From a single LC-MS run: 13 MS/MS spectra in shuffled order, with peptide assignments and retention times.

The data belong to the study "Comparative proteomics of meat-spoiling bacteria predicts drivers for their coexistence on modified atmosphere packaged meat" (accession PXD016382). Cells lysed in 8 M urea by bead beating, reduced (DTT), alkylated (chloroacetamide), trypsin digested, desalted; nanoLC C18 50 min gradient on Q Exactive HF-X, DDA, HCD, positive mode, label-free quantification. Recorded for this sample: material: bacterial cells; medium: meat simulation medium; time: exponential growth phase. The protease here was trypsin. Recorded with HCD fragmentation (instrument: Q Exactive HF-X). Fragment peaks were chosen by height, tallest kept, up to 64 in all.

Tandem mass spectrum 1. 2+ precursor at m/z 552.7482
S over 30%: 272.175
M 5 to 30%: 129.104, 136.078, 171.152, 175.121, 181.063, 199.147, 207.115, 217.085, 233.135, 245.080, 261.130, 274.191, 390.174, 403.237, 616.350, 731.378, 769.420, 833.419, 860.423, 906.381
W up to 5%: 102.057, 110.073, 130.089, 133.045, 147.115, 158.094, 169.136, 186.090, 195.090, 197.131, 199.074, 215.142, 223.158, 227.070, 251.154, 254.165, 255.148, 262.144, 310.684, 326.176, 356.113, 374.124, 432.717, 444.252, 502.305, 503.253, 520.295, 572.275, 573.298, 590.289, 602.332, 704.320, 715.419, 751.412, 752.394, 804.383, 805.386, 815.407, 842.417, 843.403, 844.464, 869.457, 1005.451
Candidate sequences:
  DEEDNVEVR (confidence 0.90)
Explained peaks:
175.121 → y1
274.191 → y2
403.237 → y3
502.305 → y4
616.350 → y5
731.378 → y6
860.423 → y7
245.080 → b2
374.124 → b3
158.094 → y1-NH3
842.417 → y7-H2O
843.403 → y7-NH3
227.070 → b2-H2O
356.113 → b3-H2O
217.085 → a2
102.057 → imm(E)
Probable co-eluting peptide: M[Oxidation]IEISKDPR/2 at m/z 552.80, with b2 261.130, y2 272.175, b3 390.174, b5 590.289, y5 602.332, y6 715.419, b7 833.419, y7 844.464
Elution time: 29.0 minutes

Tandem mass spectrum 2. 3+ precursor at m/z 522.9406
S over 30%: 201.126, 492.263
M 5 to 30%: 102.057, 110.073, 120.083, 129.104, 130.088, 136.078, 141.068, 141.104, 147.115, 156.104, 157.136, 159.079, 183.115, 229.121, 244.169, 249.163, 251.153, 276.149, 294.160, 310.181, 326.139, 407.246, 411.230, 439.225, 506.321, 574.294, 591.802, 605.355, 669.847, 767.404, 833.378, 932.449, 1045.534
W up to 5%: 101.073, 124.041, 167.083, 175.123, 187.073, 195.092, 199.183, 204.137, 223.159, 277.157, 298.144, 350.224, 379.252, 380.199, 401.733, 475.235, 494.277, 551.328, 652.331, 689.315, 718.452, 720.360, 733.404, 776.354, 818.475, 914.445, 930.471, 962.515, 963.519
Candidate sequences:
  DIGVHLVGSDYTYK (confidence 0.99)
Explained peaks:
147.115 → y1
310.181 → y2
411.230 → y3
574.294 → y4
776.354 → y6
833.378 → y7
932.449 → y8
1045.534 → y9
591.802 → y10²⁺
669.847 → y12²⁺
229.121 → b2
129.104 → y1-H2O
130.088 → y1-NH3
914.445 → y8-H2O
201.126 → a2
223.159 → internal HL-CO
251.153 → internal HL
294.160 → internal GVH
350.224 → internal VHL
407.246 → internal IGVH
110.073 → imm(H)
136.078 → imm(Y)
Elution time: 46.6 minutes

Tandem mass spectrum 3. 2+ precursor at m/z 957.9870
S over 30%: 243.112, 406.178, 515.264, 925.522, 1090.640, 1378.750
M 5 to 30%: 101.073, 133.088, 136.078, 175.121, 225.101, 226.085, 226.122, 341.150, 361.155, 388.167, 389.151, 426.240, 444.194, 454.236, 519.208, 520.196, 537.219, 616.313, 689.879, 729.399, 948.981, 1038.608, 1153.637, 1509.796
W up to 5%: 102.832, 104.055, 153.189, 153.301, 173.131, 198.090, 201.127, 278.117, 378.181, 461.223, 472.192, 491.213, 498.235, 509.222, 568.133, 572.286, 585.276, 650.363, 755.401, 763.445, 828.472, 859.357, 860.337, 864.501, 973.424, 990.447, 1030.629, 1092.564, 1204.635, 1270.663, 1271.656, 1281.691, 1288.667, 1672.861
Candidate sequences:
  QNYMPQDLPVITPQDR (confidence 0.99)
Explained peaks:
175.121 → y1
515.264 → y4
616.313 → y5
729.399 → y6
828.472 → y7
925.522 → y8
1038.608 → y9
1153.637 → y10
1281.691 → y11
1378.750 → y12
689.879 → y12²⁺
1509.796 → y13
755.401 → y13²⁺
1672.861 → y14
243.112 → b2
406.178 → b3
537.219 → b4
990.447 → b8
498.235 → y4-NH3
225.101 → b2-H2O
226.085 → b2-NH3
388.167 → b3-H2O
389.151 → b3-NH3
519.208 → b4-H2O
520.196 → b4-NH3
859.357 → b7-H2O
860.337 → b7-NH3
973.424 → b8-NH3
101.073 → a1
378.181 → a3
509.222 → a4
948.981 → parent-H2O²⁺
226.122 → internal PQ
278.117 → internal NY
341.150 → internal PQD
454.236 → internal PQDL
472.192 → internal MPQD
650.363 → internal PQDLPV
104.055 → imm(M)
136.078 → imm(Y)
Elution time: 51.9 minutes

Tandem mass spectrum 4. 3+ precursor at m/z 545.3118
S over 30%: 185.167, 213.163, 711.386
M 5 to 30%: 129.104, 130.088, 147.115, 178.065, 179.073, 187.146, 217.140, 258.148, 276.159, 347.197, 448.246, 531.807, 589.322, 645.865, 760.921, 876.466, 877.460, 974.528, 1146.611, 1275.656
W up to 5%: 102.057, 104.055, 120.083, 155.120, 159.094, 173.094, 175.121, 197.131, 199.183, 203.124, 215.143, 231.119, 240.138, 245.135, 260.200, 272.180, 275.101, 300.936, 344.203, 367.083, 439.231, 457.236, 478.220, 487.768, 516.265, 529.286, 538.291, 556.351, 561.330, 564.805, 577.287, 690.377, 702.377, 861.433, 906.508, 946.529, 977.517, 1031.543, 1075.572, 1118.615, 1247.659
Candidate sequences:
  LVMIDRPTFLTAEK (confidence 0.99)
Explained peaks:
147.115 → y1
276.159 → y2
347.197 → y3
448.246 → y4
561.330 → y5
906.508 → y8
531.807 → y9²⁺
589.322 → y10²⁺
645.865 → y11²⁺
711.386 → y12²⁺
760.921 → y13²⁺
213.163 → b2
344.203 → b3
129.104 → y1-H2O
130.088 → y1-NH3
258.148 → y2-H2O
702.377 → y12-H2O²⁺
185.167 → a2
173.094 → internal TA
187.146 → internal LT-CO
197.131 → internal LT-H2O
203.124 → internal VM-CO
215.143 → internal LT
217.140 → internal MI-CO
231.119 → internal VM
245.135 → internal MI
516.265 → internal MIDR
102.057 → imm(E)
104.055 → imm(M)
120.083 → imm(F)
Elution time: 50.7 minutes

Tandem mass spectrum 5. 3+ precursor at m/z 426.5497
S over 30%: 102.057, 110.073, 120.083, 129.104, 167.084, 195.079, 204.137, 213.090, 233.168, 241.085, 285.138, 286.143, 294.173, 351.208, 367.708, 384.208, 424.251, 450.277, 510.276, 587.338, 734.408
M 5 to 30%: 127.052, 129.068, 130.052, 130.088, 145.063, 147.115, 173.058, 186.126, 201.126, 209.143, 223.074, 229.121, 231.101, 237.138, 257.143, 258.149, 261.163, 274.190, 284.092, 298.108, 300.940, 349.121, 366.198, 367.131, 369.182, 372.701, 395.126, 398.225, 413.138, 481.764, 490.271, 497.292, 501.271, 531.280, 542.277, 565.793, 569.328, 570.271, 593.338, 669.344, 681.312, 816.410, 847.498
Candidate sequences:
  EEGDIFHVFGK (confidence 0.99)
Explained peaks:
147.115 → y1
204.137 → y2
351.208 → y3
450.277 → y4
587.338 → y5
294.173 → y5²⁺
734.408 → y6
367.708 → y6²⁺
847.498 → y7
424.251 → y7²⁺
481.764 → y8²⁺
510.276 → y9²⁺
129.104 → y1-H2O
130.088 → y1-NH3
186.126 → y2-H2O
501.271 → y9-H2O²⁺
565.793 → y10-H2O²⁺
241.085 → b2-H2O
298.108 → b3-H2O
413.138 → b4-H2O
102.057 → a1
231.101 → a2
145.063 → internal GD-CO
173.058 → internal GD
201.126 → internal DI-CO
209.143 → internal HV-CO
229.121 → internal DI
233.168 → internal IF-CO
237.138 → internal HV
257.143 → internal FH-CO
261.163 → internal IF
285.138 → internal FH
286.143 → internal GDI
384.208 → internal FHV
398.225 → internal IFH
497.292 → internal IFHV
531.280 → internal FHVF
110.073 → imm(H)
120.083 → imm(F)
Elution time: 53.1 minutes

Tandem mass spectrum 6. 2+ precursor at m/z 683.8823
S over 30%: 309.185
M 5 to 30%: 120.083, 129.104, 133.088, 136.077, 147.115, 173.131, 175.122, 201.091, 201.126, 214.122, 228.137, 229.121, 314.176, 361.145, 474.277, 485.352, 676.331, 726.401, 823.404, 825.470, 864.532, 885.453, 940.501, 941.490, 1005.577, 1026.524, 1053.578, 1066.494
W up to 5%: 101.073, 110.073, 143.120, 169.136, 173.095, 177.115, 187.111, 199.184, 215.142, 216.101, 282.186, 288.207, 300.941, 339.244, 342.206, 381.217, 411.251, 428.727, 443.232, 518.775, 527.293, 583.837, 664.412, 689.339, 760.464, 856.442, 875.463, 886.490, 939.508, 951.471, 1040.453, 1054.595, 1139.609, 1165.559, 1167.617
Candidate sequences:
  EAILDVSIDHVR (confidence 0.99)
Explained peaks:
175.122 → y1
411.251 → y3
726.401 → y6
825.470 → y7
940.501 → y8
1053.578 → y9
527.293 → y9²⁺
583.837 → y10²⁺
201.091 → b2
314.176 → b3
518.775 → y9-NH3²⁺
173.095 → a2
110.073 → imm(H)
Probable co-eluting peptide: LSVDQFSDGEIR/2 at m/z 683.35, with b2 201.126, y2 288.207, y4 474.277, y6 676.331, y7 823.404, y8 951.471, y9 1066.494, y10 1165.559
Elution time: 47.6 minutes

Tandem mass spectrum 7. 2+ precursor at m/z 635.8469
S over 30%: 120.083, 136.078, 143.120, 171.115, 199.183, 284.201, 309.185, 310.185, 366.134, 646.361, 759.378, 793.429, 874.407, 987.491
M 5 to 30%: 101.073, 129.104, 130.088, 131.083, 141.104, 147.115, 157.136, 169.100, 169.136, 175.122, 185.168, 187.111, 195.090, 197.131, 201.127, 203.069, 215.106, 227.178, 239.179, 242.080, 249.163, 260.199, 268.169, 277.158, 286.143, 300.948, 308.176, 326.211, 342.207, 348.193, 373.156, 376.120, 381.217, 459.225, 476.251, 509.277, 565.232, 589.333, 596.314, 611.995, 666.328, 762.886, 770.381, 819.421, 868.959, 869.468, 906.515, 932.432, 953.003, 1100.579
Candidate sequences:
  GLIIDYSQAYK (confidence 0.99)
Explained peaks:
147.115 → y1
381.217 → y3
509.277 → y4
596.314 → y5
759.378 → y6
874.407 → y7
987.491 → y8
1100.579 → y9
171.115 → b2
284.201 → b3
129.104 → y1-H2O
130.088 → y1-NH3
143.120 → a2
199.183 → internal LI-CO
227.178 → internal LI
342.207 → internal IID
366.134 → internal DYS
101.073 → imm(Q)
136.078 → imm(Y)
Elution time: 48.8 minutes

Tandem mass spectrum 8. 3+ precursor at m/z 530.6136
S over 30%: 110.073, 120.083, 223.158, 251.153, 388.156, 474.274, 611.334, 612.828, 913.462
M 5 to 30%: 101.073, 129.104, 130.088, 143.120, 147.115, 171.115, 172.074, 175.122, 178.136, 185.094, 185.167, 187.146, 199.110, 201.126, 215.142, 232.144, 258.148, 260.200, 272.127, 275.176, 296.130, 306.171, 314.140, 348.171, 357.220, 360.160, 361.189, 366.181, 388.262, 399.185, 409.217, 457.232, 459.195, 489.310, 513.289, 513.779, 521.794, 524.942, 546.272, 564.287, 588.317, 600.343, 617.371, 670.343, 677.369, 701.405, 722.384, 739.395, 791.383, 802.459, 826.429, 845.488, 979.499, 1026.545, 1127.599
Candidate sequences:
  HIDPSITSQHLEGR (confidence 0.99)
Explained peaks:
175.122 → y1
232.144 → y2
361.189 → y3
474.274 → y4
611.334 → y5
306.171 → y5²⁺
739.395 → y6
826.429 → y7
1127.599 → y10
612.828 → y11²⁺
670.343 → y12²⁺
251.153 → b2
366.181 → b3
979.499 → b9
348.171 → b3-H2O
223.158 → a2
524.942 → parent-NH3³⁺
185.094 → internal PS
187.146 → internal IT-CO
201.126 → internal SI
215.142 → internal IT
101.073 → imm(Q)
110.073 → imm(H)
Elution time: 32.5 minutes

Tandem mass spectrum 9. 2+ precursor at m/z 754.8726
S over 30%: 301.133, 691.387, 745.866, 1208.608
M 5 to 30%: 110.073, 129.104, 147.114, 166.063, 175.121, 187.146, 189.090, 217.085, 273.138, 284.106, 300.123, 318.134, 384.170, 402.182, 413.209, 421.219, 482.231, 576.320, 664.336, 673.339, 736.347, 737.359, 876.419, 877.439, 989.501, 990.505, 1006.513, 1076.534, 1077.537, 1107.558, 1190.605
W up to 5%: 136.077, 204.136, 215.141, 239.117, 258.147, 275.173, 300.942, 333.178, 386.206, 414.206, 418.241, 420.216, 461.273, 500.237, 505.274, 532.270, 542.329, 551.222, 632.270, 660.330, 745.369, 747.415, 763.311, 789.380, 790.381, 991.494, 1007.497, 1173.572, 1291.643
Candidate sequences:
  YHTTEMGLASSGVR (confidence 0.99)
Explained peaks:
175.121 → y1
418.241 → y4
505.274 → y5
576.320 → y6
1006.513 → y10
1107.558 → y11
1208.608 → y12
673.339 → y13²⁺
301.133 → b2
402.182 → b3
632.270 → b5
763.311 → b6
989.501 → y10-NH3
1190.605 → y12-H2O
664.336 → y13-H2O²⁺
384.170 → b3-H2O
273.138 → a2
745.866 → parent-H2O²⁺
239.117 → internal HT
110.073 → imm(H)
136.077 → imm(Y)
Probable co-eluting peptide: SETLSLSEQQEQK/2 at m/z 753.88, with y1 147.114, b2 217.085, y2 275.173, b3 318.134, y6 789.380, y7 876.419, y9 1076.534
Elution time: 35.3 minutes

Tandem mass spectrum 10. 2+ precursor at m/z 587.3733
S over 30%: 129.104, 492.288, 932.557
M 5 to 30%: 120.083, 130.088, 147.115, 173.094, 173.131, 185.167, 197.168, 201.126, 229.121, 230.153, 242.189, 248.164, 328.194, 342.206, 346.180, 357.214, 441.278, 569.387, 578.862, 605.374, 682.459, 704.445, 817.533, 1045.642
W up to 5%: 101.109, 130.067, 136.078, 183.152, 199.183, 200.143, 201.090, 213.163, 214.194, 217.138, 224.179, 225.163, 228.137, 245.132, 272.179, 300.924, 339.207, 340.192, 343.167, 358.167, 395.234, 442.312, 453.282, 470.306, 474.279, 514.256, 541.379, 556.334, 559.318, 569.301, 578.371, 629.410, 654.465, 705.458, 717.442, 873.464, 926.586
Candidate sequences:
  KIDLVLPFTK (confidence 0.99)
Explained peaks:
147.115 → y1
248.164 → y2
395.234 → y3
492.288 → y4
605.374 → y5
704.445 → y6
817.533 → y7
932.557 → y8
1045.642 → y9
242.189 → b2
470.306 → b4
682.459 → b6
926.586 → b8
129.104 → y1-H2O
130.088 → y1-NH3
230.153 → y2-H2O
474.279 → y4-H2O
224.179 → b2-H2O
225.163 → b2-NH3
339.207 → b3-H2O
340.192 → b3-NH3
453.282 → b4-NH3
101.109 → a1
214.194 → a2
654.465 → a6
578.371 → parent-H2O²⁺
578.862 → parent-NH3²⁺
185.167 → internal LV-CO
201.126 → internal ID-CO
213.163 → internal LV
217.138 → internal PF-CO
229.121 → internal ID
245.132 → internal PF
328.194 → internal DLV
342.206 → internal IDL
346.180 → internal PFT
441.278 → internal IDLV
120.083 → imm(F)
Elution time: 54.5 minutes

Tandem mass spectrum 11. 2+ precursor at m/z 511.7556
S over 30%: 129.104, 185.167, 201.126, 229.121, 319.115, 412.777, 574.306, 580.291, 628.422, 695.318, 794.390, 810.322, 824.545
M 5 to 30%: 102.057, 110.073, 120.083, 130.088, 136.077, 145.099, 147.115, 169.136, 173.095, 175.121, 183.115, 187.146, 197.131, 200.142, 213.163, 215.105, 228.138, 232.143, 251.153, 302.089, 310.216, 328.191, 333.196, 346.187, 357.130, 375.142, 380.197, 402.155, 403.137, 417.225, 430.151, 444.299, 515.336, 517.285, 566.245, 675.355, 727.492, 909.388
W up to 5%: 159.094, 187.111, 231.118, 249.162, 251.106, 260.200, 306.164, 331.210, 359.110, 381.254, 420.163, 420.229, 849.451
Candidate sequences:
  DLVDYANGR (confidence 0.99)
Explained peaks:
175.121 → y1
232.143 → y2
346.187 → y3
417.225 → y4
580.291 → y5
695.318 → y6
794.390 → y7
229.121 → b2
328.191 → b3
201.126 → a2
136.077 → imm(Y)
Elution time: 38.9 minutes

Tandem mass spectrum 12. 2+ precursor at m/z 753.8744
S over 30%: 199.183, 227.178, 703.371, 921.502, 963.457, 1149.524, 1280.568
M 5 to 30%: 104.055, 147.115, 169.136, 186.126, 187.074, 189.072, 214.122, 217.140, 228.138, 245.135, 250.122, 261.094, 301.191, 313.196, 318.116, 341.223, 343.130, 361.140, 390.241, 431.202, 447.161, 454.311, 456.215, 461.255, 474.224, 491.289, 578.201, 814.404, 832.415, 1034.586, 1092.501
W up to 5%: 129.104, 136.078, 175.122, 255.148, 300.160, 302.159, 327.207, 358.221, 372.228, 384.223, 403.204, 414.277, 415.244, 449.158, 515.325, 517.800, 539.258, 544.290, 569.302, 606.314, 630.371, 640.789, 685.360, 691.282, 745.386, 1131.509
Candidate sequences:
  ILMGEMEPDTGSVK (confidence 0.99)
Explained peaks:
147.115 → y1
390.241 → y4
491.289 → y5
606.314 → y6
703.371 → y7
832.415 → y8
963.457 → y9
1092.501 → y10
1149.524 → y11
1280.568 → y12
640.789 → y12²⁺
227.178 → b2
358.221 → b3
415.244 → b4
544.290 → b5
129.104 → y1-H2O
372.228 → y4-H2O
685.360 → y7-H2O
814.404 → y8-H2O
1131.509 → y11-H2O
199.183 → a2
187.074 → internal GE
189.072 → internal MG
217.140 → internal LM-CO
245.135 → internal LM
261.094 → internal EM
302.159 → internal LMG
318.116 → internal MGE
431.202 → internal LMGE
447.161 → internal GEME
449.158 → internal MGEM
104.055 → imm(M)
Probable co-eluting peptide: DSGTILPGHGGILDR/2 at m/z 754.41, with y1 175.122, b4 361.140, b5 474.224, y9 921.502, y10 1034.586
Elution time: 45.3 minutes

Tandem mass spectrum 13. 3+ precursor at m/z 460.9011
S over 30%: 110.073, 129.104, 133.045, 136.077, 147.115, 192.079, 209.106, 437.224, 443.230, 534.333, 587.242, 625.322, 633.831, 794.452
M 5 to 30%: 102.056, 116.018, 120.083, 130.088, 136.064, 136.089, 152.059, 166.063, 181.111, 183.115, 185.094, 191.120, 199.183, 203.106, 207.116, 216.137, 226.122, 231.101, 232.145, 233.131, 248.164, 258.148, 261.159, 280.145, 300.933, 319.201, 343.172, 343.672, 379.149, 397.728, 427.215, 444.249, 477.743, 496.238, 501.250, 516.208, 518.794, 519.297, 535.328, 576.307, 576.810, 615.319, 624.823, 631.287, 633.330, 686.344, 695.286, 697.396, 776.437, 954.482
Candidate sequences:
  AHAFC[Carbamidomethyl]PYSKATK (confidence 0.99)
Explained peaks:
147.115 → y1
248.164 → y2
319.201 → y3
534.333 → y5
697.396 → y6
794.452 → y7
397.728 → y7²⁺
954.482 → y8
477.743 → y8²⁺
437.224 → y11³⁺
209.106 → b2
280.145 → b3
427.215 → b4
587.242 → b5
129.104 → y1-H2O
130.088 → y1-NH3
776.437 → y7-H2O
181.111 → a2
379.149 → internal AFC[Carbamidomethyl]
516.208 → internal HAFC[Carbamidomethyl]
110.073 → imm(H)
120.083 → imm(F)
133.045 → imm(C(cam))
136.077 → imm(Y)
Elution time: 26.1 minutes